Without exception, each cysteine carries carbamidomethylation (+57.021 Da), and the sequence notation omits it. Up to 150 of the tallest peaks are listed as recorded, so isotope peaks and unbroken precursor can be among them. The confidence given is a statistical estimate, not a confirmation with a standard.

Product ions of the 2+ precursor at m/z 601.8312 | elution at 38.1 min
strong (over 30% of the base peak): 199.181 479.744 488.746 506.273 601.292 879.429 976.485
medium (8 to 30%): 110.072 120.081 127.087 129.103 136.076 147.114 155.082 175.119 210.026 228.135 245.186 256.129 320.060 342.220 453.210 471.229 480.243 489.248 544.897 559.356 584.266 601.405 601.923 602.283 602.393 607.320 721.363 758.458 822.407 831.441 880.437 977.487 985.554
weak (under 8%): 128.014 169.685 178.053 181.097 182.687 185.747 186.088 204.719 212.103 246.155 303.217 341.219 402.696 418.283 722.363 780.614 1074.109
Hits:
1. LIPGTNTPYAR: firm, 99%
Modified residues: none
Theoretical neutral mass: 1201.6455 Da
Error: +1.9 ppm
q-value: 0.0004
Neutral mass: 1201.648 Da
Fragment assignments: 127.087 = int. PG-CO | 136.076 = Imm-Y | 155.082 = int. PG | 175.119 = y1 | 199.181 = a2 | 246.155 = y2 | 256.129 = int. PGT | 479.744 = y9-H2O 2+ | 480.243 = y9-H2O 2+ 13C | 488.746 = y9 2+ | 489.248 = y9 2+ 13C | 506.273 = y4 | 607.320 = y5 | 721.363 = y6 | 722.363 = y6 13C | 822.407 = y7 | 879.429 = y8 | 880.437 = y8 13C | 976.485 = y9 | 977.487 = y9 13C

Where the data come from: For digestion, trypsin was used. Measured on Q Exactive (HCD).